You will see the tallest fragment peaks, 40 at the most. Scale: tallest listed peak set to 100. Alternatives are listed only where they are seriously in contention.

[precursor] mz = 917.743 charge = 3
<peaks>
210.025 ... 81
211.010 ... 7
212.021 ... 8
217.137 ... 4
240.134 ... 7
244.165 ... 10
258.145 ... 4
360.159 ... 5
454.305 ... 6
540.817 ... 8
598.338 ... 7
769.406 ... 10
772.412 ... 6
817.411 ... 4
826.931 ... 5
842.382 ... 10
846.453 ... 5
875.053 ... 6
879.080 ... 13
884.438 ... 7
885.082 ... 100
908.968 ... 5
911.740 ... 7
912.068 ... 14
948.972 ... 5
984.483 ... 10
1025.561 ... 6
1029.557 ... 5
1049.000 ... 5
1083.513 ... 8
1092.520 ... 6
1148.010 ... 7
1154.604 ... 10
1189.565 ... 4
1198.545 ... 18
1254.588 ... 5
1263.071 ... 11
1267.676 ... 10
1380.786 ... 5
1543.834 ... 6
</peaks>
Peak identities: 540.817 (y8²⁺), 598.338 (y9²⁺), 769.406 (y12²⁺), 826.931 (y13²⁺), 884.438 (y14²⁺), 948.972 (y15²⁺), 984.483 (y16²⁺), 1049.000 (y17²⁺), 875.053 (y21³⁺), 258.145 (b2), 1083.513 (y18-H3PO4²⁺), 1148.010 (y19-H3PO4²⁺), 1198.545 (y20-H3PO4²⁺), 1263.071 (y21-H3PO4²⁺), 240.134 (b2-H2O), 1189.565 (b20-H3PO4²⁺), 885.082 (precursor-H3PO4³⁺), 911.740 (precursor-H2O³⁺), 912.068 (precursor-NH3³⁺)
Matches: {"KETES(+79.97)EAEDDNLDDLERHLREK": "85%", "KET(+79.97)ESEAEDDNLDDLERHLREK": "15%"}
The site of the modification is ambiguous.
Mods: phosphorylation on S5 | Elemental formula: C108H176N33O49P | Theoretical neutral mass: 2750.2032 Da | Share of listed intensity explained: 53% | Bond coverage: 10 of 21 | Source protein: Serine/arginine repetitive matrix protein 1 (Srrm1, Q52KI8) | Location: 911-932 | Taxon: Mus musculus

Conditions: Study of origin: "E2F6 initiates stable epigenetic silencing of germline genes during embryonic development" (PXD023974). Source organism: Mus musculus. Acquisition instrument: Q Exactive Plus.